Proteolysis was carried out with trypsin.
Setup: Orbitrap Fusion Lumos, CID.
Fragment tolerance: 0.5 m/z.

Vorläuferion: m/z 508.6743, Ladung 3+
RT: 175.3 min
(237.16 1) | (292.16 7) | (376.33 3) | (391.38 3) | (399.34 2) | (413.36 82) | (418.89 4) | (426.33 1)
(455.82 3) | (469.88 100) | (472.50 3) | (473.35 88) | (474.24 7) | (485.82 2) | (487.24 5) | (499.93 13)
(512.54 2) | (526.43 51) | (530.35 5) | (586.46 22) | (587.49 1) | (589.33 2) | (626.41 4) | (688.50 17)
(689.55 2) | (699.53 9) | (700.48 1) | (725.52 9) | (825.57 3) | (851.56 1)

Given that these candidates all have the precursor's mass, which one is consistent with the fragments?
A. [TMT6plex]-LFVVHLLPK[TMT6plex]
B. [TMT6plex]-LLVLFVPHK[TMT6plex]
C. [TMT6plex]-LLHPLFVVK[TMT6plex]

Best fit: A
Matched b and y ions by option: 12 for A, 1 for B and 1 for C.

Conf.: near certain
Peak annotations:
b6^2+: 469.88
y2: 473.35
b5^2+: 413.36
b7^2+: 526.43
y3: 586.46
b4: 688.50
y4: 699.53
y2 13C: 474.24
y5^2+: 418.89
y1: 376.33
b5: 825.57
b4 13C: 689.55
y3 13C: 587.49
y4 13C: 700.48